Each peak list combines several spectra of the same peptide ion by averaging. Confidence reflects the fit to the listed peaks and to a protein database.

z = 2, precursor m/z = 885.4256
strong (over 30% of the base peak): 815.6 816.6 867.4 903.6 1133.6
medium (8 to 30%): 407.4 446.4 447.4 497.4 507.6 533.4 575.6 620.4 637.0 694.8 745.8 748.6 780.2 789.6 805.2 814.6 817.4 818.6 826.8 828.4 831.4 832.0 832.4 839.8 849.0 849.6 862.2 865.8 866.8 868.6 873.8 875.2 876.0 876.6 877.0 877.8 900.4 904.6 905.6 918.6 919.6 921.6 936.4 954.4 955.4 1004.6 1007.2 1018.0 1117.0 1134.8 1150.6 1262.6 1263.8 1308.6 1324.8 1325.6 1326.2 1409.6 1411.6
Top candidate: SSSVFEETSPVSSPTTK
Posterior probability: 99%
Other possibilities: none
Modifications: none
Chemical formula: C75H120N18O31
Calculated mass: 1768.8367 Da
Explained intensity: 41%
Backbone bonds with an ion: 9 of 16
Identified fragments:
  816.6 y8
  903.6 y9
  867.4 b8
  1133.6 y11
  817.4 y8 13C
  1004.6 y10
  876.6 prec-H2O++
  904.6 y9 13C
  446.4 y4
  954.4 b9
  620.4 y6
  868.6 b8 13C
  1409.6 y13
  533.4 y5
  1262.6 y12
  1150.6 b11
  955.4 b9 13C
  1324.8 b13
  936.4 b9-H2O

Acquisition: The sample was obtained from Danio rerio. Fragmentation was carried out by CID. Expect fragment mass errors of up to 0.5 m/z.